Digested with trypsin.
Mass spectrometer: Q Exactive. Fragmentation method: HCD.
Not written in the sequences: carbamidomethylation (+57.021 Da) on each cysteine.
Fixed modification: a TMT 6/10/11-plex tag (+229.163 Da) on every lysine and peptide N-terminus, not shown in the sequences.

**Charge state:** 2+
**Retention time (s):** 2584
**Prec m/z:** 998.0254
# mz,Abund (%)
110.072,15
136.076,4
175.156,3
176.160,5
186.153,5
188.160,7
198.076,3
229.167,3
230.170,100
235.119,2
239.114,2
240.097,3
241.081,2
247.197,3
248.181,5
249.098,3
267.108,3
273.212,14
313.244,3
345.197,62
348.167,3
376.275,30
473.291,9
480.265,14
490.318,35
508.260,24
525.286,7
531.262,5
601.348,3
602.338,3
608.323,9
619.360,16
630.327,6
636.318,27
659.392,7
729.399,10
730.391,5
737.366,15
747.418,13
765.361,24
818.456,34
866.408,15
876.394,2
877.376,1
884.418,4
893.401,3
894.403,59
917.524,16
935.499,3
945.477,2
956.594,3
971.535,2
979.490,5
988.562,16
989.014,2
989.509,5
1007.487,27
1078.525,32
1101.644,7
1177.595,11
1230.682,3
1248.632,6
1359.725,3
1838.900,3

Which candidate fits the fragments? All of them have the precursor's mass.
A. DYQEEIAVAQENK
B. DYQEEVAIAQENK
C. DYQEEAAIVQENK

DYQEEIAVAQENK, option A. b and y ion matches: 19 for A, 15 for B and 13 for C.

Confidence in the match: firm
Fragment ions: 376.275 is y1; 490.318 is y2; 619.360 is y3; 747.418 is y4; 818.456 is y5; 917.524 is y6; 988.562 is y7; 1101.644 is y8; 1230.682 is y9; 1359.725 is y10; 345.197 is b1; 508.260 is b2; 636.318 is b3; 765.361 is b4; 894.403 is b5; 1007.487 is b6; 1078.525 is b7; 1177.595 is b8; 1248.632 is b9; 473.291 is y2-NH3; 601.348 is y3-H2O; 602.338 is y3-NH3; 730.391 is y4-NH3; 971.535 is y7-NH3; 876.394 is b5-H2O; 877.376 is b5-NH3; 480.265 is a2; 608.323 is a3; 737.366 is a4; 866.408 is a5; 979.490 is a6; 989.014 is parent-H2O 2+; 989.509 is parent-NH3 2+; 136.076 is imm(Y); 230.170 is intact tag